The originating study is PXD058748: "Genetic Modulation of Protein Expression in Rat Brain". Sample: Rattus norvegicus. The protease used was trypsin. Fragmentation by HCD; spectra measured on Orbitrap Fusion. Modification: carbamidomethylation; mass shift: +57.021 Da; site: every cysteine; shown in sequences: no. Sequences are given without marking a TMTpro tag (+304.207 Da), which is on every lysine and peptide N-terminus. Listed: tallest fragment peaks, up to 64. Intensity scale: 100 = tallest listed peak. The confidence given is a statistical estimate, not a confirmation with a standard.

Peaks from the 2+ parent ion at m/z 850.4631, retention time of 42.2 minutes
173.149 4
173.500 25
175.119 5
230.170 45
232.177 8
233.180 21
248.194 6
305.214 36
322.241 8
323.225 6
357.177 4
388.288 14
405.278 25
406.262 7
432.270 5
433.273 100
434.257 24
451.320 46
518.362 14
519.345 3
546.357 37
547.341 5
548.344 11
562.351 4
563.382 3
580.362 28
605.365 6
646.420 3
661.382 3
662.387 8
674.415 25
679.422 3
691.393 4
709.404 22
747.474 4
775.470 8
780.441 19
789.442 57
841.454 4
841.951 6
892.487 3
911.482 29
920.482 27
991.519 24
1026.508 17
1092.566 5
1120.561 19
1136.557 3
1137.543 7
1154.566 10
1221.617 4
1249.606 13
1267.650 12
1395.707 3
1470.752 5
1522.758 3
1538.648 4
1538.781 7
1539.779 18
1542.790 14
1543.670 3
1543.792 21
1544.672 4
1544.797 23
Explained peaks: 451.32 (y(1)); 580.36 (y(2)); 709.40 (y(3)); 780.44 (y(4)); 911.48 (y(5)); 1026.51 (y(6)); 1154.57 (y(7)); 1267.65 (y(8)); 433.27 (b(1)); 546.36 (b(2)); 674.42 (b(3)); 789.44 (b(4)); 920.48 (b(5)); 991.52 (b(6)); 1120.56 (b(7)); 1249.61 (b(8)); 562.35 (y(2)-H2O); 691.39 (y(3)-H2O); 1136.56 (y(7)-H2O); 1137.54 (y(7)-NH3); 405.28 (a(1)); 518.36 (a(2)); 646.42 (a(3)); 892.49 (a(5)); 1092.57 (a(7)); 1221.62 (a(8)); 841.45 (p-H2O^2); 841.95 (p-NH3^2); 357.18 (IQD internal); 305.21 (intact tag)
Candidates, best first:
1. QIQDMAEEK (very high, 99%)
Modifications: only the fixed ones
Molecular formula: C60[13C]14H124N14[15N]4O24S
Cleavages seen: 8 of 8
Neutral mass: 1698.912 Da